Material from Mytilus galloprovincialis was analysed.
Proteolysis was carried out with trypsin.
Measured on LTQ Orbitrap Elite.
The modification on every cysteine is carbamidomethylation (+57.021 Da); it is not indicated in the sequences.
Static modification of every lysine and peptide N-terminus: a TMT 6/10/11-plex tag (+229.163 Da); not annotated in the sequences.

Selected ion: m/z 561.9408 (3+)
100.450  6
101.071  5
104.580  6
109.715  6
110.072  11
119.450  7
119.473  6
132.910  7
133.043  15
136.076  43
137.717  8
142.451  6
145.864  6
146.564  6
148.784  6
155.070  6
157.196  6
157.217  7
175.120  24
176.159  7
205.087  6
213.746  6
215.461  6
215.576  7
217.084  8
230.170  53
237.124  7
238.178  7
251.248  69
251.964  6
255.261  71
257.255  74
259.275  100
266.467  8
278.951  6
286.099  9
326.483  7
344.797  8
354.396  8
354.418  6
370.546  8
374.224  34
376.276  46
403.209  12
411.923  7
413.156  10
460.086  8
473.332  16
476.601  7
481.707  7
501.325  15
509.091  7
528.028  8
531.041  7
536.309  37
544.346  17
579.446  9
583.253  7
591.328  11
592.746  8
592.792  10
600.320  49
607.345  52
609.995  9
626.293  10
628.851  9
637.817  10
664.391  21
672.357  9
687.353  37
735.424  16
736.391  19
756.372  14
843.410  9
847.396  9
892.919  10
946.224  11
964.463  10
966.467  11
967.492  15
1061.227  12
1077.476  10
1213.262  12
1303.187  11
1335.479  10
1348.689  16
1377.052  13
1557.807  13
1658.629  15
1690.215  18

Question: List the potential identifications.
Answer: GSPESCTEACK
Reliability: 99%

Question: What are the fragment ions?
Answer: cleaved tag at 230.170, y3 at 607.345, b4 at 600.320, y1 at 376.276, y2 at 536.309, b5 at 687.353, b2 at 374.224, y4 at 736.391, immonium C(cam) at 133.043, b8 at 1077.476

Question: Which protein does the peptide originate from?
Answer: Insulin-like growth factor 2 mRNA-binding protein 1 (MGAL_10B074132, A0A8B6DGX5), residues 249 to 259.

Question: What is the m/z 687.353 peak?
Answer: mz=687.353; ion=b5; description=the first 5 residues (GSPES), charge 1+

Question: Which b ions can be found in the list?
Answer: b2, b4, b5 and b8.